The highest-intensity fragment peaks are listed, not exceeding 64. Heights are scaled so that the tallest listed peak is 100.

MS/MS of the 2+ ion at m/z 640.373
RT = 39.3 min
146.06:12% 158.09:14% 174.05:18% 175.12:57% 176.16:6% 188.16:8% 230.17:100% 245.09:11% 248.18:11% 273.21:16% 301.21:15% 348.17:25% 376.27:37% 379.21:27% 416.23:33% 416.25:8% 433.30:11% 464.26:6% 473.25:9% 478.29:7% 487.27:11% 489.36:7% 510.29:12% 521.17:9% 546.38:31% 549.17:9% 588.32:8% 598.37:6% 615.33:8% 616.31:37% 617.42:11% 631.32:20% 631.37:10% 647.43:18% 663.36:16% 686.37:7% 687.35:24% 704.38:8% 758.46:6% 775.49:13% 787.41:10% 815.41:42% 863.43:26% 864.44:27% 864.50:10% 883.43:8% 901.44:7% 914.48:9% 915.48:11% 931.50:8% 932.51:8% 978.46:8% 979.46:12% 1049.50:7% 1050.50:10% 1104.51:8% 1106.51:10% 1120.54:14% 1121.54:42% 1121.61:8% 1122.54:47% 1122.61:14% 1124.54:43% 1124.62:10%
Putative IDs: {"[TMT6plex]-WTTANTK[TMT6plex]": "likely, 75%", "anything else": "unlikely, 25%"}
Identified fragments:
m/z 230.17: intact tag
m/z 376.27: y(1)
m/z 416.25: b(1)
m/z 631.37: prec-H2O 2+
m/z 864.50: y(6)

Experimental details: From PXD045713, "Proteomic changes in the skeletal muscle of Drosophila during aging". The sample derives from Drosophila melanogaster. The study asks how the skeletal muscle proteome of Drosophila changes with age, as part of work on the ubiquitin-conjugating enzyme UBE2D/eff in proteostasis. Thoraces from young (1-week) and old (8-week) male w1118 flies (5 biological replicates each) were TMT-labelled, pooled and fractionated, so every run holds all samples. Sample conditions: run type: fraction series; strain: w1118; material: thorax (skeletal muscle), male; mixed conditions: age 1 week and 8 weeks; fraction: 4. Peptides were generated by digestion with trypsin. MS2 spectra: HCD, acquired on Orbitrap Fusion.